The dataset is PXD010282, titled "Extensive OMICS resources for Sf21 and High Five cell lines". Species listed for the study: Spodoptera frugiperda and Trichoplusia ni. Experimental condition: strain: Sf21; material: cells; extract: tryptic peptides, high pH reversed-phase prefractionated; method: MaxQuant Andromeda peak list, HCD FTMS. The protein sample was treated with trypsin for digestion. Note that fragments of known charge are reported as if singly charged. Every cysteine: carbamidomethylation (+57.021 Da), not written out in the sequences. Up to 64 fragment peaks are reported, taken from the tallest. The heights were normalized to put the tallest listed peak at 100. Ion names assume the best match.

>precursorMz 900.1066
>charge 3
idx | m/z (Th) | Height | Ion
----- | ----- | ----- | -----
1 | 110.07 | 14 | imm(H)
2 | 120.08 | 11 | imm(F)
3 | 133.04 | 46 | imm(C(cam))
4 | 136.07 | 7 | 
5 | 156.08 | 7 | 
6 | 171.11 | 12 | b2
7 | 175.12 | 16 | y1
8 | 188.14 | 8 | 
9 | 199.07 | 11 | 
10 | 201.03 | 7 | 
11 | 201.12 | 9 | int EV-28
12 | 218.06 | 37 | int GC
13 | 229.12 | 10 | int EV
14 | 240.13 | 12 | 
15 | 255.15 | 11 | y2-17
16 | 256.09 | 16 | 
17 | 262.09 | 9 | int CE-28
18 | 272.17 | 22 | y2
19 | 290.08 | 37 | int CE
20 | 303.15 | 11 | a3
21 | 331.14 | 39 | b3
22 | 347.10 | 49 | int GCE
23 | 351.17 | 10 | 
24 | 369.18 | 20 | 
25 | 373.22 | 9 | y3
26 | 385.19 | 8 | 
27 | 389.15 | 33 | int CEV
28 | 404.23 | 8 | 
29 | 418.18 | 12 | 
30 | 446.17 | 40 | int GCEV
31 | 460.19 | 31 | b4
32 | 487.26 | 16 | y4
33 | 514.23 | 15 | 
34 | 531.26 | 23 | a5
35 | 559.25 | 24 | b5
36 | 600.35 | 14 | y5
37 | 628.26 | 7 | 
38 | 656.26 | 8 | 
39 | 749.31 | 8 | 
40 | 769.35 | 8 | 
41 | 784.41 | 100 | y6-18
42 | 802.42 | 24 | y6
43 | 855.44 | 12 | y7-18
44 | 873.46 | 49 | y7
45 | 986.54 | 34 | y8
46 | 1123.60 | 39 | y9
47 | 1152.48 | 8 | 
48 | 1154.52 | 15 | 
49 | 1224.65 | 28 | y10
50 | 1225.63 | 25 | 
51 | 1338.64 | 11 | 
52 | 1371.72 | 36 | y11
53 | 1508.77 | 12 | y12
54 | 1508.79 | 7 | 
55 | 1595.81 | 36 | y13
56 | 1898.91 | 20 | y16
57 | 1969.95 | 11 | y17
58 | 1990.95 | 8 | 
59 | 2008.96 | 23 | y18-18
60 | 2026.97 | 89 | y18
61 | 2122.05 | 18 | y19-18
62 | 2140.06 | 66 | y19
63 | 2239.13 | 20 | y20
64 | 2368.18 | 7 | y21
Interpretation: IGCEVIGASTDSHFTHLAW[Oxidation]INTPR (strong, 90%)
PTMs: oxidation on W19
Theoretical neutral mass: 2697.2969 Da
Error: +0.4 ppm
Bonds covered: 20 of 23
Observed mass: 2697.298 Da